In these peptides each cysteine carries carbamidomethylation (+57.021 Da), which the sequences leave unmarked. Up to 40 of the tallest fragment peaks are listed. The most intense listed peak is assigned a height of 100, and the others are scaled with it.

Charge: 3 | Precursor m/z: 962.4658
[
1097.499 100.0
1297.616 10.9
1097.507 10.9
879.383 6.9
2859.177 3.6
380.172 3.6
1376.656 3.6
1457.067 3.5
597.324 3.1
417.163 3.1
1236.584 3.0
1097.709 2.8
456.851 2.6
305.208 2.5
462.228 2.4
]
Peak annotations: 1097.499: y9 | 1297.616: y11 | 417.163: b4 | 879.383: b8 | 597.324: internal PVTEAV
Likeliest peptide: TAEDYLGEPVTEAVITVPAYFNDSQR
Conf.: uncertain, 60%
Alternative assignments: none in contention
Measured neutral mass: 2884.376 Da

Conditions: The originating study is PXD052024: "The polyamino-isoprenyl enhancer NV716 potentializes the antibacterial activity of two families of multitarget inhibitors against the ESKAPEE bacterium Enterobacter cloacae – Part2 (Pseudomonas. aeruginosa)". The sample was prepared from Pseudomonas aeruginosa BWHPSA046. Digestion of the proteins employed trypsin. What were the spectra measured on? Q Exactive Plus. Fragment m/z values are singly charged equivalents where a charge could be assigned, and as recorded otherwise.